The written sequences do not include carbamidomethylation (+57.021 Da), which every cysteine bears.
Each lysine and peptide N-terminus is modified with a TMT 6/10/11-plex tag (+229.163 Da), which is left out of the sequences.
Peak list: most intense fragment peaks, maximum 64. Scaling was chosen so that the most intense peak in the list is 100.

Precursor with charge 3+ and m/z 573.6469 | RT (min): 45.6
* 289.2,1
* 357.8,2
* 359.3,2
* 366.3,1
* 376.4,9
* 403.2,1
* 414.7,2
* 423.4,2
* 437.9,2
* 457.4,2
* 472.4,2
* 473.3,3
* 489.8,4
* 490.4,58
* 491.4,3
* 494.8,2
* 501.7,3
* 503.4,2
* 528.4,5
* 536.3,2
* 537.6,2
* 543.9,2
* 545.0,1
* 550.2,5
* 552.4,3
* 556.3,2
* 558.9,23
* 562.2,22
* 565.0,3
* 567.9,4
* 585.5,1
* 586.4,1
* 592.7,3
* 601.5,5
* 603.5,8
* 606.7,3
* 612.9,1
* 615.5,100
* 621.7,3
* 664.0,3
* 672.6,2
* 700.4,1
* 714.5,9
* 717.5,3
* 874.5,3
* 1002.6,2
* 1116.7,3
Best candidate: NLAGECQNINK
Confidence in the match: confident
Other candidates: nothing close
Mods: only the fixed ones; Calculated monoisotopic mass: 1717.9187 Da; Explained intensity: 73%; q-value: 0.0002; Protein: Nesprin-2 (SYNE2, Q8WXH0); Protein positions: 548-558; Organism: Homo sapiens; Order not fixed by the main ion series: N1-L2, G4-E5
Interpreted peaks: 376.4 y1; 437.9 b6^2; 457.4 b2; 473.3 y2-NH3; 490.4 y2; 491.4 y2+i; 503.4 y6^2; 528.4 b3; 558.9 b8^2 or y7-H2O^2; 603.5 y3; 615.5 b9^2; 672.6 b10^2; 714.5 b5; 717.5 y4; 874.5 b6; 1002.6 b7; 1116.7 b8

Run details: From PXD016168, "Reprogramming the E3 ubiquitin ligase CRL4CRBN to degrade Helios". Sample origin: Homo sapiens. Sample details: run type: fraction series; strain: Jurkat; material: cells; health: T-cell acute lymphoblastic leukemia cell line; time: 4 hours; tmt channels: vehicle (DMSO) x3, ALV1 1 µM, ALV2 1 µM; fraction: 18. Proteins were subjected to digestion with trypsin. Instrument: Orbitrap Fusion Lumos; fragmentation: CID. Fragment tolerance: 0.5 m/z.